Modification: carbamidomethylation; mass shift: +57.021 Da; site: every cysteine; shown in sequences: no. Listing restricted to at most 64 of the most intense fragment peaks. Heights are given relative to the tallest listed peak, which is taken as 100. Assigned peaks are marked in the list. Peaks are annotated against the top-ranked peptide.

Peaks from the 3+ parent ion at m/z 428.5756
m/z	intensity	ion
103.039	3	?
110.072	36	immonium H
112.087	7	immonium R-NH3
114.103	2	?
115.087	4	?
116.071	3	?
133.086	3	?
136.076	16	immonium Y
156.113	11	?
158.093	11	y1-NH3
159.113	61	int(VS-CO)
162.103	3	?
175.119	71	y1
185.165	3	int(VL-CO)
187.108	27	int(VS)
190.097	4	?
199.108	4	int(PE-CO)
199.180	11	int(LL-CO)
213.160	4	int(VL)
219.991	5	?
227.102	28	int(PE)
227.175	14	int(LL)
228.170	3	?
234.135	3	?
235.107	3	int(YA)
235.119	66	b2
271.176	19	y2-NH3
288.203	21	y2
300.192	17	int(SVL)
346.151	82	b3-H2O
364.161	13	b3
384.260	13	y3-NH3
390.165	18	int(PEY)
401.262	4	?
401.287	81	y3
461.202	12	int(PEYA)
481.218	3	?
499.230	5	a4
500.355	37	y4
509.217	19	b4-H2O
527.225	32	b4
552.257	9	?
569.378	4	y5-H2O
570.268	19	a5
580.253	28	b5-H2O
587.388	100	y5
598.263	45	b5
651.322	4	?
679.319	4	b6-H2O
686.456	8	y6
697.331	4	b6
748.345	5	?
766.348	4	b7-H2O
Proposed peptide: HPEYAVSVLLR, 99%
Modified residues: none
Elemental formula: C59H94N16O16
Monoisotopic mass: 1282.7034 Da
Share of listed intensity explained: 93%
From protein: Albumin (ALB, P02769)
Position in protein: 361-371
Protein's organism: Bos taurus
Measured neutral mass: 1282.705 Da

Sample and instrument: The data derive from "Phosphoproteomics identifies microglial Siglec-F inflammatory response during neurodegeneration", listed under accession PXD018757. Sample source (organism): Mus musculus. Phosphoproteomics of mouse models of neurodegeneration (CK-p25, 5XFAD, Tau P301S) in hippocampus and cortex, compared with wild-type or control mice. TMT-multiplexed peptides were enriched for phosphotyrosine, MAPK/CDK substrate motifs or global phosphopeptides. Recorded for this sample: method: TMT labelled, phosphopeptide enrichment, LC-MS/MS. Proteins were proteolysed with trypsin. Fragmentation type: HCD.